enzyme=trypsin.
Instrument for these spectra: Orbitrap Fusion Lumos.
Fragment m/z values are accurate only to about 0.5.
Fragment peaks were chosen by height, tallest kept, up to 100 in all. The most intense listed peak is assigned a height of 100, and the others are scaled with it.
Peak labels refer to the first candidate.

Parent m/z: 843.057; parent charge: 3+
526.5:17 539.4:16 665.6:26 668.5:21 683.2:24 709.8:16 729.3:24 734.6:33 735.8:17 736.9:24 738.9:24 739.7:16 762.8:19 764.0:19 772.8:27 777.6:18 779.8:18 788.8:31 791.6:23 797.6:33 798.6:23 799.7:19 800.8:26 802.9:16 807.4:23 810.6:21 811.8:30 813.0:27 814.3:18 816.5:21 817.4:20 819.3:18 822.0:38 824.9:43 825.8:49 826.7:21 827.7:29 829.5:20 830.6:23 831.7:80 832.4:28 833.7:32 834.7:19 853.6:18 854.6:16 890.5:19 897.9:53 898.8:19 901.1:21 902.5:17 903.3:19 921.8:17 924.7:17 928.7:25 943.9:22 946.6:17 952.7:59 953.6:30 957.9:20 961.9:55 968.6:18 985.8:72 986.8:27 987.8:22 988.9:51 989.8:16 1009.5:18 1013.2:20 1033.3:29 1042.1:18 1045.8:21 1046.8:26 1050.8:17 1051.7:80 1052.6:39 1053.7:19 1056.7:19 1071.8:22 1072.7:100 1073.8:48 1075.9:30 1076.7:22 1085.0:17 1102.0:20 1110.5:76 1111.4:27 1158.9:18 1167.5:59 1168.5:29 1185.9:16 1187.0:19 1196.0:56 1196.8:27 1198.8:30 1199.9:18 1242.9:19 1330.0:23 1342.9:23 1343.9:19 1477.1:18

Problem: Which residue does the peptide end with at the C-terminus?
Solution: Residue: arginine (R).

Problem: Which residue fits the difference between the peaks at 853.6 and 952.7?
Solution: The interval measures 99.1 and matches valine (V), residue mass 99.1.

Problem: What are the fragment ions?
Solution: y4 = 539.4 | y12²⁺ = 665.6 | y5 = 668.5 | y14²⁺ = 788.8 | y6 = 797.6 | b16²⁺ = 800.8 | b8 = 853.6 | y7 = 928.7 | b9 = 952.7 | b9 M+1 = 953.6 | y8 = 985.8 | y8 M+1 = 986.8 | y18²⁺ = 988.9 | b10 or b20²⁺ = 1051.7 | y9 = 1072.7 | y9 M+1 = 1073.8 | y20²⁺ = 1110.5 | y21²⁺ = 1167.5 | y10 = 1185.9 | y22²⁺ = 1196.0 | b11 = 1198.8 | b11 M+1 = 1199.9 | y11 = 1242.9 | b13 = 1342.9 | b13 M+1 = 1343.9

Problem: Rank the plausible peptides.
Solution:
  HGLEDGDEVVFSGISGMEELNHR | 0.99